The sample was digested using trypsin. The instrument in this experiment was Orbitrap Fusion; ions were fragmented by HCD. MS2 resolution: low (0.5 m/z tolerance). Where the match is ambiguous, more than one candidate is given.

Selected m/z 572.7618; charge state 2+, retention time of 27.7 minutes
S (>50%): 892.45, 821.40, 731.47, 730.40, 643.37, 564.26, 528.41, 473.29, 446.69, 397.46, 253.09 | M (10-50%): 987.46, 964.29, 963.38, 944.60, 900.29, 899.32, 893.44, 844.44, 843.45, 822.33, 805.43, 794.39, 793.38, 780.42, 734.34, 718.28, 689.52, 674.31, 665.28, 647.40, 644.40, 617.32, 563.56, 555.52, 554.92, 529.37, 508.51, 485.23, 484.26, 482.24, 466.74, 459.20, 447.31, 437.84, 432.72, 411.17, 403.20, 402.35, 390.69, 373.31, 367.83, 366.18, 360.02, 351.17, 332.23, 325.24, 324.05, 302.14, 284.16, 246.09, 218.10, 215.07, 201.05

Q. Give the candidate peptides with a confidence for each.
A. SASPHHGFAAY, probability 99%

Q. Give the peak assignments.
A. 218.10 [a3+] | 246.09 [b3+] | 253.09 [y2+] | 324.05 [y3+] | 482.24 [b10++] | 528.41 [y5+] | 529.37 [y5+ iso1] | 563.56 [precursor-H2O++] | 617.32 [b6+] | 665.28 [y6+] | 674.31 [b7+] | 793.38 [a8+] | 821.40 [b8+] | 822.33 [b8+ iso1] | 892.45 [b9+] | 893.44 [b9+ iso1] | 899.32 [y8+] | 963.38 [b10+] | 964.29 [b10+ iso1]

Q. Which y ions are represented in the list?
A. y2, y3, y5, y6 and y8.

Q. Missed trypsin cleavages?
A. No site was missed.